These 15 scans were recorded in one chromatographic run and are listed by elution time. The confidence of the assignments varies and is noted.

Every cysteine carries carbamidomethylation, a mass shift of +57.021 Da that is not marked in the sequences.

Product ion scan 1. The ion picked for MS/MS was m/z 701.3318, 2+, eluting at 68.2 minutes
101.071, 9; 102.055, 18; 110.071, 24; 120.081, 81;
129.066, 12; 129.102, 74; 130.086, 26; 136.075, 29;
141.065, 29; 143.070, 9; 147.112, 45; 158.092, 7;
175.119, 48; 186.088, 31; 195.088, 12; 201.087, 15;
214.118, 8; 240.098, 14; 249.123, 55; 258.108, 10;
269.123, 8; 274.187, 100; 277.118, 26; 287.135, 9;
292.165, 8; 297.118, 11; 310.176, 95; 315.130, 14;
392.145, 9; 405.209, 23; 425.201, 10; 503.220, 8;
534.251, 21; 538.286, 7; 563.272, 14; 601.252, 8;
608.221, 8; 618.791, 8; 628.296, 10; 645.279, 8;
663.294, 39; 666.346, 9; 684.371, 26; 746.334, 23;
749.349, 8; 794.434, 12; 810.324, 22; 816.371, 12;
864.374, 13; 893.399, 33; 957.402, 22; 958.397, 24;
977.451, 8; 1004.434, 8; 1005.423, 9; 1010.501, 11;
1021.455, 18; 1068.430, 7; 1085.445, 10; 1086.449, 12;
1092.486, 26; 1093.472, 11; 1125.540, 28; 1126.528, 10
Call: FEDSEKQIDYK, 99%
What each peak is: 310.176 y2, 120.081 imm F, 129.102 y1-H2O, 249.123 a2, 147.112 y1, 136.075 imm Y, 1125.540 y9, 277.118 b2, 1092.486 b9, 130.086 y1-NH3, 102.055 imm E, 563.272 y9²⁺, 864.374 b7, 794.434 y6, 1010.501 y8, 425.201 y3, 101.071 imm Q, 392.145 b3, 666.346 y5, 292.165 y2-H2O, 608.221 b5, 618.791 y10-H2O²⁺, 977.451 b8, 538.286 y4

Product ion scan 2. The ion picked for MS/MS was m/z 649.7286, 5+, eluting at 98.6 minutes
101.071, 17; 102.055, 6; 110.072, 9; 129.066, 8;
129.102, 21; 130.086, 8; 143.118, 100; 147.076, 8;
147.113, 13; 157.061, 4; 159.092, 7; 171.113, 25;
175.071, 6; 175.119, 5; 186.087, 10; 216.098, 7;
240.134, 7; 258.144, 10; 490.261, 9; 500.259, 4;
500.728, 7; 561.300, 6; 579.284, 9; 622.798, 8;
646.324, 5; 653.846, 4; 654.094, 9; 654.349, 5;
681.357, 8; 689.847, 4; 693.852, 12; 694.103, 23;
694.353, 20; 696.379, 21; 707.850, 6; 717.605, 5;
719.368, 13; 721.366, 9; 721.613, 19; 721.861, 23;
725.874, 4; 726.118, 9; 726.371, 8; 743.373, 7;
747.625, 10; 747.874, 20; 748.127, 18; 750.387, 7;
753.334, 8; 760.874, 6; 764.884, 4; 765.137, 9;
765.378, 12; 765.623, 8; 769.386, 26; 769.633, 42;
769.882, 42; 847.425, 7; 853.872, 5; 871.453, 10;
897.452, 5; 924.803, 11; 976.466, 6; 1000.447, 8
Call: GLSSQCSNTEKRLWVHGLSKEQASASGAQK, 90%
What each peak is: 143.118 a2, 171.113 b2, 129.102 y1-H2O, 101.071 imm Q, 719.368 y8, 147.113 y1, 924.803 y25³⁺, 871.453 y24³⁺, 258.144 b3, 490.261 y5, 110.072 imm H, 130.086 y1-NH3, 681.357 y14²⁺, 159.092 imm W, 216.098 internal ASG, 240.134 b3-H2O, 847.425 y9, 561.300 y6, 102.055 imm E, 976.466 y10, 646.324 precursor-NH3⁵⁺, 500.259 y15³⁺

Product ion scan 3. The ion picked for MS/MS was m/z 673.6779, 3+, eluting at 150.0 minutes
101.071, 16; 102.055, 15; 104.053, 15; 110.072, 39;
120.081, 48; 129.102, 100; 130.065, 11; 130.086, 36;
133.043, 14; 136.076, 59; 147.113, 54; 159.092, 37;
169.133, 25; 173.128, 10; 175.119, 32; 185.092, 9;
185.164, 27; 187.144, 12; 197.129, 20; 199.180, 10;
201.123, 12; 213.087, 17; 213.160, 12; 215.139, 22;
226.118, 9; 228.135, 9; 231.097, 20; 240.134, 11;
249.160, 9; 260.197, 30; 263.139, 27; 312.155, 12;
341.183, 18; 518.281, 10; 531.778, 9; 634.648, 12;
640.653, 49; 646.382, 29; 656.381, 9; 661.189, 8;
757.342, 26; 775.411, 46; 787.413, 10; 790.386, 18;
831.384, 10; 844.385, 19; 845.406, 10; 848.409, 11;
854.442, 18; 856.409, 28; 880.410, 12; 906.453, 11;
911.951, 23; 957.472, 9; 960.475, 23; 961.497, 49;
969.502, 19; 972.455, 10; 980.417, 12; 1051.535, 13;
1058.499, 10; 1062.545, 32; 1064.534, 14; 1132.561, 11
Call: VPDKADSMLTWEKEELK, 99%
What each peak is: 129.102 y1-H2O, 147.113 y1, 640.653 y16³⁺, 961.497 y7, 775.411 y6, 159.092 imm W, 130.086 y1-NH3, 1062.545 y8, 260.197 y2, 646.382 y5, 169.133 a2, 960.475 y16²⁺, 911.951 y15²⁺, 197.129 b2, 844.385 b8, 854.442 y14²⁺, 790.386 y13²⁺, 341.183 internal PDK, 104.053 imm M, 102.055 imm E, 880.410 b15²⁺, 312.155 b3, 518.281 y4, 957.472 b9, 531.778 y8²⁺

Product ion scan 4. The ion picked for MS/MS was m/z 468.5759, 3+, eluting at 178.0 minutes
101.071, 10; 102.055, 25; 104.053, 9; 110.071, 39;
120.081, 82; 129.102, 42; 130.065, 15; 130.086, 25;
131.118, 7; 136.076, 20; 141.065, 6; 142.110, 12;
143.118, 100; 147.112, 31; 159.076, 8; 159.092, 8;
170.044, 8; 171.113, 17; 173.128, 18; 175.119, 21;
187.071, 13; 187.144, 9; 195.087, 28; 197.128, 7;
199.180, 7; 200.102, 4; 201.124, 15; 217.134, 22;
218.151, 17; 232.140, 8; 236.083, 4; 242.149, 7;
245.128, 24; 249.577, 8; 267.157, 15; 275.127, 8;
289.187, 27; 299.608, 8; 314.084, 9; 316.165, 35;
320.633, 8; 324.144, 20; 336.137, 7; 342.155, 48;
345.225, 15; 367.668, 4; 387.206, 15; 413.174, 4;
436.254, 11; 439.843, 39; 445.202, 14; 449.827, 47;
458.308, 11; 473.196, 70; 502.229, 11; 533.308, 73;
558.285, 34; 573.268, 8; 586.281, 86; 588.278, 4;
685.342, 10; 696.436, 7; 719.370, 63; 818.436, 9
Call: HGFMLVGEPFAAK, 99%
What each peak is: 586.281 b5, 120.081 imm F, 533.308 y5, 473.196 b4, 719.370 y7, 342.155 b3, 129.102 y1-H2O, 110.071 imm H, 316.165 internal PFA, 558.285 a5, 147.112 y1, 195.087 b2, 289.187 y3, 130.086 y1-NH3, 102.055 imm E, 245.128 internal PF, 217.134 internal PF-CO, 324.144 b3-H2O, 218.151 y2, 267.157 y5²⁺, 201.124 y2-NH3, 445.202 a4, 187.071 internal GE, 436.254 y4, 685.342 b6, 104.053 imm M, 818.436 y8, 159.076 internal GE-CO, 336.137 internal GFM

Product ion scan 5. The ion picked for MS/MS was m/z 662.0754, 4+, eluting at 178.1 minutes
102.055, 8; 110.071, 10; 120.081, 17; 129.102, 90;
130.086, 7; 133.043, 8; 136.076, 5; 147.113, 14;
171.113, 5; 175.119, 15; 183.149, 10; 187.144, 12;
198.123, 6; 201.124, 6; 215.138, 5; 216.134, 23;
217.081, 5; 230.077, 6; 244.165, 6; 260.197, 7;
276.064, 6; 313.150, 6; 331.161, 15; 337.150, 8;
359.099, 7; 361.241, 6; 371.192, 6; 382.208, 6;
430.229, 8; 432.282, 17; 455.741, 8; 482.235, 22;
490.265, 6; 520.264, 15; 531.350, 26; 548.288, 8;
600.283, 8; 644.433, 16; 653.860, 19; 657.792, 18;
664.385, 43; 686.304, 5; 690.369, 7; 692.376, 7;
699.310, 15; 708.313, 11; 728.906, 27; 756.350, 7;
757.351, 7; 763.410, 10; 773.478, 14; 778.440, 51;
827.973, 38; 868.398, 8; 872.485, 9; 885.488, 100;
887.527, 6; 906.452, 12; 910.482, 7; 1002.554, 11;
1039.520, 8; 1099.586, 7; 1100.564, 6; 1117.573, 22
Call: KESHPLAFECDTLDN(+0.98)NEIVATIK, 70%; or KESHPLAFECDTLDNN(+0.98)EIVATIK, 25%
What each peak is (first sequence): 129.102 y1-H2O, 531.350 y5, 482.235 b4, 1117.573 y10, 657.792 b11²⁺, 120.081 imm F, 432.282 y4, 644.433 y6, 520.264 b9²⁺, 699.310 b12-H2O²⁺, 773.478 y7, 147.113 y1, 1002.554 y9, 708.313 b12²⁺, 763.410 b7, 110.071 imm H, 600.283 b10²⁺, 868.398 y15²⁺, 102.055 imm E, 455.741 b8²⁺, 1039.520 b9, 133.043 imm C(cam), 692.376 b6, 756.350 b13-NH3²⁺, 130.086 y1-NH3, 910.482 b8, 260.197 y2, 361.241 y3, 382.208 b7²⁺, 887.527 y8

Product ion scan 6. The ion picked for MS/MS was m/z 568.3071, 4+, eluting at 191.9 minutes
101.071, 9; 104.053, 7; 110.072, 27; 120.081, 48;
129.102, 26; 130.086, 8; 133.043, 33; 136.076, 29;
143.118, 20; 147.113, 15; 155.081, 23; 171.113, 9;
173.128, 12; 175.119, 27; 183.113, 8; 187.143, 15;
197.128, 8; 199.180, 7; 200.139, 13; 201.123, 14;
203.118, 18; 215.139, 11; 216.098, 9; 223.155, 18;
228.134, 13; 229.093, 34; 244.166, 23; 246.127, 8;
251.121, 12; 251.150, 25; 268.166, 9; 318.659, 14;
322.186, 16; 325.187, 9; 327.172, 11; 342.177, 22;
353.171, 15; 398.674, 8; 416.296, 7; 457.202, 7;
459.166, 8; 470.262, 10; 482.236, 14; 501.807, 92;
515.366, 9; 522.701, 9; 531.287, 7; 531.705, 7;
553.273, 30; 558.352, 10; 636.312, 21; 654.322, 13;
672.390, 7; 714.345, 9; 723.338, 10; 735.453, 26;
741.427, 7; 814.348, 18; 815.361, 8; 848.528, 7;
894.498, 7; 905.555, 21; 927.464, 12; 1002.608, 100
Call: HISSGATCLNNIPGLGYVLKR, 99%
What each peak is: 1002.608 y9, 501.807 y9²⁺, 229.093 internal NN, 133.043 imm C(cam), 553.273 b6, 136.076 imm Y, 175.119 y1, 110.072 imm H, 735.453 y6, 251.150 b2, 155.081 internal PG, 342.177 internal LNN, 636.312 b7-H2O, 905.555 y8, 143.118 internal GL-CO, 223.155 a2, 814.348 b8, 318.659 b7-H2O²⁺, 201.123 internal IS, 482.236 b5, 200.139 y3-NH3²⁺, 654.322 b7, 228.134 internal LN, 173.128 internal IS-CO, 558.352 y10²⁺, 216.098 internal SGA, 171.113 internal GL, 515.366 y4, 325.187 internal NIP, 268.166 internal IPG, 398.674 b8-H2O²⁺, 183.113 internal IS-H2O, 672.390 y12²⁺, 416.296 y3, 848.528 y7

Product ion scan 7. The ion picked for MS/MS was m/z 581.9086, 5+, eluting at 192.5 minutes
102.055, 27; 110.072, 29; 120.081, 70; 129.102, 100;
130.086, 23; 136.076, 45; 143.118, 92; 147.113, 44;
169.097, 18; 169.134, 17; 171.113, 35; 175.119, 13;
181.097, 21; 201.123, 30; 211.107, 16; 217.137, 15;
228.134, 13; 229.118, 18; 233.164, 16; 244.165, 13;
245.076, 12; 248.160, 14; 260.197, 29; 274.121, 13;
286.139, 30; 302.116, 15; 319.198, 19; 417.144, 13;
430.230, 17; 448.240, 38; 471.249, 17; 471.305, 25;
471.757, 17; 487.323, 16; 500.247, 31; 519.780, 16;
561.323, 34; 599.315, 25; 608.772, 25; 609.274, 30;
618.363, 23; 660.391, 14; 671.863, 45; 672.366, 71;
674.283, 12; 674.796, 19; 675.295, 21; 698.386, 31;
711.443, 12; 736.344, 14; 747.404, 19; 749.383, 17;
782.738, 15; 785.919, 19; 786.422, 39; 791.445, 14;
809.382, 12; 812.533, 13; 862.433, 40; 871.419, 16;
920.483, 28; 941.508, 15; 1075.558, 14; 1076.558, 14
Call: RDIDVVKDPVEDELHKEVEVIEATK, 90%
What each peak is: 129.102 y1-H2O, 147.113 y1, 448.240 y4, 561.323 y5, 698.386 b6, 500.247 b4, 110.072 imm H, 920.483 b24³⁺, 102.055 imm E, 599.315 b5, 130.086 y1-NH3, 319.198 y3, 749.383 b19³⁺, 430.230 y4-H2O, 471.249 b8²⁺, 519.780 b9²⁺, 941.508 b8, 660.391 y6, 248.160 y2

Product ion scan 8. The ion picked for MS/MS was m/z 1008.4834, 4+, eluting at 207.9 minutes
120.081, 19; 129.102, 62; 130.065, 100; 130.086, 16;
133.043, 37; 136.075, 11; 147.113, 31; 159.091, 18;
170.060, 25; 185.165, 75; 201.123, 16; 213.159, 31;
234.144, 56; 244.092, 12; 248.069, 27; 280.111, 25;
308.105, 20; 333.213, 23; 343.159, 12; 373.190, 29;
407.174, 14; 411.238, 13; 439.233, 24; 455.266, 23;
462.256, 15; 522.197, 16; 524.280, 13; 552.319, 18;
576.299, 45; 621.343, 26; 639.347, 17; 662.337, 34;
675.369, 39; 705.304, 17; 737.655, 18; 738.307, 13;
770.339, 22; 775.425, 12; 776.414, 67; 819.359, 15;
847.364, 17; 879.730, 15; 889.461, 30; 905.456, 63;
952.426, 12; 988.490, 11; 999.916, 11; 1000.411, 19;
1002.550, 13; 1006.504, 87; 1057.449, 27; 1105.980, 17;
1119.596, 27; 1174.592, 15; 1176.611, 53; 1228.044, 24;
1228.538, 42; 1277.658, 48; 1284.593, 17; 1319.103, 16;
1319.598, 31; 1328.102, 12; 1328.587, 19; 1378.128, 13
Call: SCKPETSGPPQEDKSGSEDPPPFLSVTGLTETVNEVSK, 99%
What each peak is: 1006.504 y9, 776.414 y7, 905.456 y8, 129.102 y1-H2O, 234.144 y2, 1176.611 y11, 1277.658 y12, 576.299 y5, 1228.538 b23²⁺ 13C, 675.369 y6, 133.043 imm C(cam), 147.113 y1, 1319.598 b25-NH3²⁺, 1119.596 y10, 248.069 b2, 1057.449 b20²⁺, 1228.044 b23²⁺, 439.233 internal PPPF, 333.213 y3, 455.266 internal PPFL, 120.081 imm F, 1000.411 b19-NH3²⁺, 552.319 internal PPPFL, 737.655 b21³⁺, 639.347 internal PPPFLS, 1105.980 b21²⁺, 1284.593 b24²⁺, 705.304 b20³⁺, 847.364 b8, 201.123 internal LS, 1319.103 b25-H2O²⁺, 130.086 y1-NH3, 462.256 y4, 343.159 internal VNE, 244.092 internal NE, 1328.102 b25²⁺, 988.490 y9-H2O, 999.916 b19-H2O²⁺

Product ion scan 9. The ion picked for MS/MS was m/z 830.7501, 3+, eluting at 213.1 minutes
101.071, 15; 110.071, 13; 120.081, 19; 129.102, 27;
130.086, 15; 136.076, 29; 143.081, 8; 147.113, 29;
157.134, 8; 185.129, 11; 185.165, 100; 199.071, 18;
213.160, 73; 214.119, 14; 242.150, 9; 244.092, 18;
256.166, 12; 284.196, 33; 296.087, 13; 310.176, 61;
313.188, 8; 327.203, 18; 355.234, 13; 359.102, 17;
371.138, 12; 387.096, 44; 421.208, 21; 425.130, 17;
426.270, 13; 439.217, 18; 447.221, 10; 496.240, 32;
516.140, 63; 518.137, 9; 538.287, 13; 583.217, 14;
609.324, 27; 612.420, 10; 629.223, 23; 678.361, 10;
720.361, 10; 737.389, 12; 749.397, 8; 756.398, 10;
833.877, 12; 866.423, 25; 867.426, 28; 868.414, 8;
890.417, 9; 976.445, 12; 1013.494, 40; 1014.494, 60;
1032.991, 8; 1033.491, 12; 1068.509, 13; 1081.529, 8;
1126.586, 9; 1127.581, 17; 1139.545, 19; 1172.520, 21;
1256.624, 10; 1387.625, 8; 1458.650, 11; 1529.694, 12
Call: VLAAALGDLHAANQMEEFAVEYK, 99%
What each peak is: 185.165 a2, 213.160 b2, 310.176 y2, 284.196 b3, 136.076 imm Y, 147.113 y1, 867.426 y7-H2O, 129.102 y1-H2O, 609.324 y5, 421.208 y3-H2O, 120.081 imm F, 1139.545 y21²⁺, 327.203 internal LAAA, 439.217 y3, 130.086 y1-NH3, 101.071 imm Q, 214.119 internal AAA, 1068.509 y19²⁺, 110.071 imm H, 355.234 b4, 538.287 y4, 426.270 b5, 1529.694 y13, 976.445 y17²⁺, 256.166 internal LAA, 1033.491 y18²⁺ 13C, 833.877 y14²⁺, 185.129 internal LA, 1458.650 y12, 447.221 internal EFAV, 756.398 y6, 890.417 y15²⁺, 242.150 internal ALG, 868.414 y7-NH3, 143.081 internal AA, 1032.991 y18²⁺, 1387.625 y11, 157.134 internal LA-CO, 313.188 internal AALG

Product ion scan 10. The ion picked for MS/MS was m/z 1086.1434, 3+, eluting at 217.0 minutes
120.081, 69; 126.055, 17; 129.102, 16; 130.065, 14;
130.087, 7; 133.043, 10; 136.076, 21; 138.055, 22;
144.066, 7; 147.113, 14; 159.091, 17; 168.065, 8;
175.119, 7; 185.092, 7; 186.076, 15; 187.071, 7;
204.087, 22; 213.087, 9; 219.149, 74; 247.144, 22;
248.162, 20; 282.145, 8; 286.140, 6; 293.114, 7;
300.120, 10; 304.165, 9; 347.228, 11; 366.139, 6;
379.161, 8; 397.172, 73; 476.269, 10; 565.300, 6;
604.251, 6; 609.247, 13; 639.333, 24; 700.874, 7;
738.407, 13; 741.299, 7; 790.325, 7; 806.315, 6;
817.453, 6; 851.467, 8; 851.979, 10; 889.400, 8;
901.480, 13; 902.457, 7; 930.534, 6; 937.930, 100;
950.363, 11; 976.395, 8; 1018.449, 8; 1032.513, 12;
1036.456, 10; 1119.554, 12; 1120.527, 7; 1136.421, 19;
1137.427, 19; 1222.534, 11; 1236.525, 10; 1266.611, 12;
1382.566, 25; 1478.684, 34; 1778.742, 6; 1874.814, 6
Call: FVGEGSSDKEWCPPSDPDFSMYVYEVTK, 99%
What each peak is: 937.930 y16²⁺, 219.149 a2, 397.172 internal PPSD, 120.081 imm F, 1478.684 y12, 1382.566 b12, 639.333 y5, 247.144 b2, 136.076 imm Y, 248.162 y2, 159.091 imm W, 129.102 y1-H2O, 147.113 y1, 738.407 y6, 609.247 internal PPSDPD, 1032.513 y8, 1266.611 y10, 347.228 y3, 1222.534 b11, 133.043 imm C(cam), 300.120 internal PSD, 1036.456 b10, 476.269 y4, 304.165 b3, 213.087 internal DP, 282.145 internal PPS, 889.400 y15²⁺, 1018.449 b10-H2O, 185.092 internal PS, 293.114 internal YE, 187.071 internal GE, 130.087 y1-NH3, 604.251 internal KEWC, 286.140 internal VGE, 1778.742 b16

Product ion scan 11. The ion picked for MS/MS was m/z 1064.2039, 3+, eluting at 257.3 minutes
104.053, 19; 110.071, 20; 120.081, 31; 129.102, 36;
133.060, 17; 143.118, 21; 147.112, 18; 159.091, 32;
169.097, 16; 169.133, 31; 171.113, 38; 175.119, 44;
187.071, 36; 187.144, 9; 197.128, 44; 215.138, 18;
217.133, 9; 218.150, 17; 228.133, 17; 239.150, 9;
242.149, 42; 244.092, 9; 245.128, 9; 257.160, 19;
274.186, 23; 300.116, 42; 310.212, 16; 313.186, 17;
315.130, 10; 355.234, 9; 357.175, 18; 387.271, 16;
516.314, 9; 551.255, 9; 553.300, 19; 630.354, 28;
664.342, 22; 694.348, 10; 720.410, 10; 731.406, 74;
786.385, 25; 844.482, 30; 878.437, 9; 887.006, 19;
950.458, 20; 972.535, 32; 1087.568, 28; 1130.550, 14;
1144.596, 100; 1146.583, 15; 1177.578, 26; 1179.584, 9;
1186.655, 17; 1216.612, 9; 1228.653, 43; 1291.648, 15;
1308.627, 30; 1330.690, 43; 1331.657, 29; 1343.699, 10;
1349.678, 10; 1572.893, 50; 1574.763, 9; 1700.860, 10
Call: KMTVFIDDINMPVINEWGDQITNEIVR, 99%
What each peak is: 1144.596 y10, 731.406 y6, 175.119 y1, 197.128 internal PV, 1330.690 y11, 242.149 internal QI, 972.535 y8, 159.091 imm W, 120.081 imm F, 169.133 internal PV-CO, 844.482 y7, 1308.627 b11, 630.354 y5, 1087.568 y9, 1177.578 b10, 274.186 y2, 950.458 b8, 257.160 y2-NH3, 104.053 imm M, 357.175 internal INE, 215.138 internal IT, 228.133 internal IN, 387.271 y3, 310.212 internal PVI, 720.410 b6, 694.348 b12-H2O²⁺, 516.314 y4, 244.092 internal NE, 187.144 internal IT-CO

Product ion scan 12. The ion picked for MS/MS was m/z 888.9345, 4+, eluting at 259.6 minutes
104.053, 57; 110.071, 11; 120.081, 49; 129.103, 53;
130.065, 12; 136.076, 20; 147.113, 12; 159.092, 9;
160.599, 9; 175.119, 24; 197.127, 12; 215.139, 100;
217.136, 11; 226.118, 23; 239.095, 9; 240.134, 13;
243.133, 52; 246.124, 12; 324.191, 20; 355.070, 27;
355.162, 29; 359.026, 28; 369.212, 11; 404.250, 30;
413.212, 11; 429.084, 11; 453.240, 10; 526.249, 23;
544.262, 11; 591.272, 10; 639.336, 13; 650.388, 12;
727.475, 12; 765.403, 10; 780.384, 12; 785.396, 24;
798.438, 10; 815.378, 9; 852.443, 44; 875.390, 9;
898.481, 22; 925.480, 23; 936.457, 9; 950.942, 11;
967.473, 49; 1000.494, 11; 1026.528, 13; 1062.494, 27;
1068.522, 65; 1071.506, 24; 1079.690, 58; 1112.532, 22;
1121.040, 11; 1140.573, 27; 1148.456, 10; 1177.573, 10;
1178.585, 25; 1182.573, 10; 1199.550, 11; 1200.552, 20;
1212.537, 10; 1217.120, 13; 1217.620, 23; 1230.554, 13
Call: EIVSDLIDSCMKNLHN(+0.98)ITGVLMTDSDFVSAVK, 50%; or EIVSDLIDSCMKN(+0.98)LHNITGVLMTDSDFVSAVK, 40%
What each peak is (first sequence): 215.139 a2, 1068.522 y10, 104.053 imm M, 129.103 y1-H2O, 243.133 b2, 967.473 y9, 120.081 imm F, 852.443 y8, 404.250 y4, 1062.494 b19-H2O²⁺, 785.396 y15²⁺, 1071.506 b19²⁺, 526.249 b5-H2O, 1112.532 b20-NH3²⁺, 324.191 b3-H2O, 639.336 b6-H2O, 147.113 y1, 650.388 y6, 110.071 imm H, 1121.040 b20²⁺, 1199.550 y11, 544.262 b5, 765.403 y7, 591.272 y11-H2O²⁺, 1177.573 b21²⁺

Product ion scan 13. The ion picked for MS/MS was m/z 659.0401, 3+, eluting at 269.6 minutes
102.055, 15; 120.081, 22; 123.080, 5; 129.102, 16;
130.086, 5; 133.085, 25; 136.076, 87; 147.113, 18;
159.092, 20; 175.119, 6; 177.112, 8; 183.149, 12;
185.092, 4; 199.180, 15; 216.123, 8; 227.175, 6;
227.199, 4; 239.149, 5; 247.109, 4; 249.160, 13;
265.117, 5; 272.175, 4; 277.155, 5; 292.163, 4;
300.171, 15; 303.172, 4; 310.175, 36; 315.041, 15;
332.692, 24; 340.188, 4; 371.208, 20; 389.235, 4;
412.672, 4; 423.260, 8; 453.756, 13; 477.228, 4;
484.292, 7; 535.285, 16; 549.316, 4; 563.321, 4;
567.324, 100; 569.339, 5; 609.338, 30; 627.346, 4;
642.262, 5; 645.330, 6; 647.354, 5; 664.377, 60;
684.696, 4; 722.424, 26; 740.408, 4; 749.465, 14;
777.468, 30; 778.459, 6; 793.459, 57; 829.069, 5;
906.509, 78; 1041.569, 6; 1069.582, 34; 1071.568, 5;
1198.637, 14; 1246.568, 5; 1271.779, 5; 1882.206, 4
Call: VRPVDPIEYLALWIYK, 99%
What each peak is: 567.324 b5, 136.076 imm Y, 906.509 b8, 664.377 b6, 793.459 y6, 310.175 y2, 777.468 b7, 609.338 y4, 722.424 y5, 332.692 b6²⁺, 120.081 b2-NH3²⁺, 371.208 internal ALW, 159.092 imm W, 147.113 y1, 129.102 y1-H2O, 535.285 b9²⁺, 300.171 internal LW, 102.055 imm E, 1198.637 y9, 749.465 a7, 453.756 b8²⁺, 249.160 internal YL-CO, 423.260 y3, 484.292 internal LALW, 239.149 b2-NH3, 647.354 b6-NH3, 277.155 internal YL, 130.086 y1-NH3, 627.346 b11²⁺, 340.188 internal PIE, 389.235 b7²⁺, 272.175 internal LW-CO, 549.316 b5-H2O, 292.163 y2-H2O

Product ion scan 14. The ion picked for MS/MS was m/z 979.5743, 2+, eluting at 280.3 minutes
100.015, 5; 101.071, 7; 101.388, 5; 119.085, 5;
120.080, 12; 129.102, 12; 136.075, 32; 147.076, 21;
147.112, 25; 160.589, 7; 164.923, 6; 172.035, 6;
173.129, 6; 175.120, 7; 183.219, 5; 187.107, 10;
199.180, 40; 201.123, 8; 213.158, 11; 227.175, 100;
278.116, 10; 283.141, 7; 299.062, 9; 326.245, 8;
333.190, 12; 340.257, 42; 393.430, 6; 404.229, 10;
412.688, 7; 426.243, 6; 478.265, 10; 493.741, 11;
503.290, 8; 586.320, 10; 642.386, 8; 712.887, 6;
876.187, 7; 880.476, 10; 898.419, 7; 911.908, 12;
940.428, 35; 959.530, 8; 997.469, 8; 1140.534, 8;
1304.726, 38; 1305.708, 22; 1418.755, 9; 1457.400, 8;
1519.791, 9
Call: LLIVTNPVDILTYVAWK, 99%
What each peak is: 227.175 b2, 340.257 b3, 199.180 a2, 1304.726 y11, 136.075 imm Y, 147.112 y1, 333.190 y2, 129.102 y1-H2O, 213.158 internal IV, 880.476 y7, 404.229 y3, 1519.791 y13, 1418.755 y12, 201.123 internal VT, 503.290 y4, 173.129 internal VT-CO

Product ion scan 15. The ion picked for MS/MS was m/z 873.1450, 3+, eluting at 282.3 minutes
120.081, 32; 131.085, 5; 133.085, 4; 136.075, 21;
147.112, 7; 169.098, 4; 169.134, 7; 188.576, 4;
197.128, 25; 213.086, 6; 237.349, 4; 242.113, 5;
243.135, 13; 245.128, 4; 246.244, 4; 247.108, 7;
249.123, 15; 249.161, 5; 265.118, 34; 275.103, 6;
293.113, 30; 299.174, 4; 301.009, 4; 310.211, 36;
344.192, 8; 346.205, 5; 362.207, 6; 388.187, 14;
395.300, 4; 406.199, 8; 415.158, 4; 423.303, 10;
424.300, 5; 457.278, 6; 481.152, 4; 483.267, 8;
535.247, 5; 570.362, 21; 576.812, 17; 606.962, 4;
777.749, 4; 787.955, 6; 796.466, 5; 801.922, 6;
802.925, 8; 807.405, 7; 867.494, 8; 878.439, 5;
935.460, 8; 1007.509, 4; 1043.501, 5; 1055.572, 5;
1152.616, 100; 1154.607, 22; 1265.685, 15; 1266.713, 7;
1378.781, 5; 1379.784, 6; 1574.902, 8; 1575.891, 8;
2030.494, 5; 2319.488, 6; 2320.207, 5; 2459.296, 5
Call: EYLETFIFPVLLPGMASLLHQAK, 99%
What each peak is: 1152.616 y11, 310.211 internal PVL, 265.118 a2, 120.081 imm F, 293.113 b2, 197.128 internal PV, 136.075 imm Y, 576.812 y11²⁺, 249.123 internal TF, 1265.685 y12, 388.187 b3-H2O, 243.135 internal LE, 483.267 y4, 406.199 b3, 1574.902 y15, 867.494 y8, 147.112 y1, 169.134 internal PV-CO, 362.207 internal TFI, 457.278 internal IFPV, 787.955 y15²⁺, 275.103 b2-H2O, 1379.784 y13 13C, 1378.781 y13, 796.466 y7, 1055.572 y10, 878.439 b7-H2O, 535.247 b4, 346.205 y3, 1043.501 b8, 245.128 internal FP

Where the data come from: The origin of the sample is Homo sapiens. Experimental condition: material: ejaculated spermatozoa. Cleavage enzyme: trypsin. For these spectra the fragmentation method was HCD.